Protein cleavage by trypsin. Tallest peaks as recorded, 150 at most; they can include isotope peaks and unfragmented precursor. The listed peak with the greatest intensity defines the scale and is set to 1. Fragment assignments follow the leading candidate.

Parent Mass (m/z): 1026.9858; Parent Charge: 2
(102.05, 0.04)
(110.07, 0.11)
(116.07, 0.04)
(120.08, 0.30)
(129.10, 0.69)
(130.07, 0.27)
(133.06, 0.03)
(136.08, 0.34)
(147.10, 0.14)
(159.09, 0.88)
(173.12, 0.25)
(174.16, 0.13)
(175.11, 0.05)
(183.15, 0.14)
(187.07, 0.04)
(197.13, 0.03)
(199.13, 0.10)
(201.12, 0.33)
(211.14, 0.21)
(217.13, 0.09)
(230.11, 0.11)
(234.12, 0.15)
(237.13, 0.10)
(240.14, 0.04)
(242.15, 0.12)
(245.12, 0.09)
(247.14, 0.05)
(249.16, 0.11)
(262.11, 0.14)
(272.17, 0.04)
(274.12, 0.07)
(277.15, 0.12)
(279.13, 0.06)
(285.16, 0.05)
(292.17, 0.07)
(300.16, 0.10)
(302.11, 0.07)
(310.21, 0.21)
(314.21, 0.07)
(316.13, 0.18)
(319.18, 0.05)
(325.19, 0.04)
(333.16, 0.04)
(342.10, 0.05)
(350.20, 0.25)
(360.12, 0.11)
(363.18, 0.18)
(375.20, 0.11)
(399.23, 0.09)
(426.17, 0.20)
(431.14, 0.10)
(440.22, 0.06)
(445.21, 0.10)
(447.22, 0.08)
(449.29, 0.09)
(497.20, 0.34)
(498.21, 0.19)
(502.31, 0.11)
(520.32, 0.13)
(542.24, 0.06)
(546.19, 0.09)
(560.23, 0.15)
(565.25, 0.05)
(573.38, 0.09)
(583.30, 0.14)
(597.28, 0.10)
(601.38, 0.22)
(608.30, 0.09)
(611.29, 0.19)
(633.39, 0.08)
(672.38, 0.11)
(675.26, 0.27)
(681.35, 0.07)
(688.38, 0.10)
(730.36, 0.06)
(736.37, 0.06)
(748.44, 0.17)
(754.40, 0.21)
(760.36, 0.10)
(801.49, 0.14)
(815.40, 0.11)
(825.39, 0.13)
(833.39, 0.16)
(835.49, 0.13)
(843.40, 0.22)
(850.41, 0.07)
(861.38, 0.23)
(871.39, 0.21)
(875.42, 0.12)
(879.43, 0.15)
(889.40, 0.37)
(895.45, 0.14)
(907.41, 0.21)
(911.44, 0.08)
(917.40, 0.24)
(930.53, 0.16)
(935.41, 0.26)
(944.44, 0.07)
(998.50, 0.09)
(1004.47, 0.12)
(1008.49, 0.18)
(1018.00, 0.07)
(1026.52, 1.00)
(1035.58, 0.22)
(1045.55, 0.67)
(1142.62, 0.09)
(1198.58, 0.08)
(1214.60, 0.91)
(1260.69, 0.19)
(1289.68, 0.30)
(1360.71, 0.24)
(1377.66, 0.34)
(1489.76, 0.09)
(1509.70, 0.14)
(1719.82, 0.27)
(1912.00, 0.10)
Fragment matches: 120.08: imm. F | 136.08: imm. Y | 159.09: imm. W | 292.17: b2 | 316.13: y2-H2O | 431.14: int. AEDD | 445.21: int. PFAE | 502.31: b4 | 546.19: y4-H2O | 560.23: int. PFAED | 573.38: a5 | 601.38: b5 | 736.37: b13-H2O^2+ | 801.49: b7 | 930.53: b8 | 944.44: b16-H2O^2+ | 1045.55: b9 | 1142.62: b10 | 1289.68: b11 | 1360.71: b12 | 1489.76: b13 | 1719.82: b15
Rank 1: KYPIVSIEDPFAEDDWE [good, 90%]
Calculated monoisotopic mass: 2051.9364 Da | Precursor mass error: +10.1 ppm | Explained intensity: 25% | Cleavages seen: 11 of 16 | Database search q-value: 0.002